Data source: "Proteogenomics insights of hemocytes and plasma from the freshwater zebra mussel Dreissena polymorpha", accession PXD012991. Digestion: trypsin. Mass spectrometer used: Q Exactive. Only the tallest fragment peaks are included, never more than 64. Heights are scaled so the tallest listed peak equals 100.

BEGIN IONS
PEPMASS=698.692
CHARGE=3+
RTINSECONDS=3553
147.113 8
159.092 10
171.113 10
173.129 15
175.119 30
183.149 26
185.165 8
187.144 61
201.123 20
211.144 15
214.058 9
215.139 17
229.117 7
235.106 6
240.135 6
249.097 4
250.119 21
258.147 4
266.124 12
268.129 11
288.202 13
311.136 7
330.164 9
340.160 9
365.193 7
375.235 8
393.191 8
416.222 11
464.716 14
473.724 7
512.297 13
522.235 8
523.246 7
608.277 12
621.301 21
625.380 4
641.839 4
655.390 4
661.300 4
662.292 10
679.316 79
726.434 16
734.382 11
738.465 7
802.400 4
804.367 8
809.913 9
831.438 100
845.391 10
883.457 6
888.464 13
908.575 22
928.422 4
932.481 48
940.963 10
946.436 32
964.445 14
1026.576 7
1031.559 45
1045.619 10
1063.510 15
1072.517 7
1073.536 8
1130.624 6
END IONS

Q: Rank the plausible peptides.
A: HQVENAPSTVVTPLVEMSR
Reliability: firm
Alternatives: -

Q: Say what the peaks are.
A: y1 = 175.119; y3 = 393.191; y4 = 522.235; y5 = 621.301; y6 = 734.382; y7 = 831.438; y7^2 = 416.222; y8 = 932.481; y9 = 1031.559; y10 = 1130.624; b2 = 266.124; b3 = 365.193; b5 = 608.277; b6 = 679.316; b6^2 = 340.160; b9 = 964.445; b10 = 1063.510; b2-NH3 = 249.097; b6-H2O = 661.300; b6-NH3 = 662.292; b8-H2O = 845.391; b9-H2O = 946.436; b9-H2O^2 = 473.724; internal TV-CO = 173.129; internal PL-CO = 183.149; internal TV = 201.123; internal PL = 211.144; internal VE = 229.117

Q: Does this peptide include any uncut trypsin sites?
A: No, none.

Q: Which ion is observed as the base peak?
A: That's y7 at m/z 831.438, in other words the last 7 residues (PLVEMSR), charge 1+.

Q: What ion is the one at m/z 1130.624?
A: Assignment for m/z 1130.624: y10, i.e. the last 10 residues (VVTPLVEMSR), charge 1+.